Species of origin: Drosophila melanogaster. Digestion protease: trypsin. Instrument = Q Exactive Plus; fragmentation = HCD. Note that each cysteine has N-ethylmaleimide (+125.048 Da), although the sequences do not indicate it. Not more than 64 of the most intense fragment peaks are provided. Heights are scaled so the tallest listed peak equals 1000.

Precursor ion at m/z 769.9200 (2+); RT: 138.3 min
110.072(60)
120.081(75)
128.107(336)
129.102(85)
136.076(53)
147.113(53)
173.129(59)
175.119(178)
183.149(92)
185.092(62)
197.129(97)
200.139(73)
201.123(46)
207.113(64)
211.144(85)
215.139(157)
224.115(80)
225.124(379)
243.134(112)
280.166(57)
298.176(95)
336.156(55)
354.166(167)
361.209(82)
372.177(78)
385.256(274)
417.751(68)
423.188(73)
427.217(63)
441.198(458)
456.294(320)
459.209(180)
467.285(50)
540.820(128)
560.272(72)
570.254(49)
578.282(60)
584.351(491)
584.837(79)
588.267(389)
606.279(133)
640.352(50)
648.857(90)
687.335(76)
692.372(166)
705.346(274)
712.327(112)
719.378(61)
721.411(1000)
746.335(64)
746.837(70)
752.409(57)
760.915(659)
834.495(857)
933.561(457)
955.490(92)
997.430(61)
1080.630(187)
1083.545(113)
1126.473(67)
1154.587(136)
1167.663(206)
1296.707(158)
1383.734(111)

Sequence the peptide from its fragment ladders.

Precursor at m/z 769.9200 and 2+, hence neutral mass 1537.825 Da.

The y-ion series, read from the C-terminus, with a start of 19.018 (water plus a proton):
y1 175.119: +156.101 = R
y3 385.256: +210.137 = a mass that would fit L/I + P
y4 456.294: +71.038 = A
y5 584.351: +128.057 = Q
y6 721.411: +137.060 = H
y7 834.495: +113.084 = L/I
y8 933.561: +99.066 = V
y9 1080.630: +147.069 = F
y10 1167.663: +87.033 = S
y11 1296.707: +129.044 = E
y12 1383.734: +87.027 = S
Gap between the last y ion and the whole peptide (MH+): 155.10 = L/I with the terminal +42.01

Stepping through the b ions from the N-terminus, beginning from a proton (1.007):
b2 243.134: +242.127 = a mass that would fit E + L/I, or K + N
b3 372.177: +129.043 = E
b4 459.209: +87.032 = S
b5 606.279: +147.070 = F
b6 705.346: +99.067 = V
b8 955.490: +250.144 = a mass that would fit H + L/I
b9 1083.545: +128.055 = Q
b10 1154.587: +71.042 = A
The last b ion falls 366.24 short of MH+ minus water, which corresponds to residues left unassigned

That gives [Acetyl]-LSESFVLHQA[210.137]R; these steps do not settle the rest. Any L could be I.

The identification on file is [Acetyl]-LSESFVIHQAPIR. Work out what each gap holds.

PI accounts for the 210.137 gap (calc. 210.137).
The whole peptide comes to 1537.825 Da, against 1537.825 measured.

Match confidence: highly likely, 90%
Assigned peaks: immonium H = 110.072 | immonium F = 120.081 | a1 = 128.107 | y1 = 175.119 | int. PI-CO = 183.149 | int. PI = 211.144 | a2 = 215.139 | b2-H2O = 225.124 | b2 = 243.134 | b3-H2O = 354.166 | y6 2+ = 361.209 | b3 = 372.177 | y3 = 385.256 | y7 2+ = 417.751 | b4-H2O = 441.198 | y4 = 456.294 | b4 = 459.209 | y8 2+ = 467.285 | y9 2+ = 540.820 | a5 = 578.282 | y5 = 584.351 | b5-H2O = 588.267 | b5 = 606.279 | y11 2+ = 648.857 | b6-H2O = 687.335 | y12 2+ = 692.372 | b6 = 705.346 | y6 = 721.411 | precursor-H2O 2+ = 760.915 | y7 = 834.495 | y8 = 933.561 | b8 = 955.490 | y9 = 1080.630 | b9 = 1083.545 | b10 = 1154.587 | y10 = 1167.663 | y11 = 1296.707 | y12 = 1383.734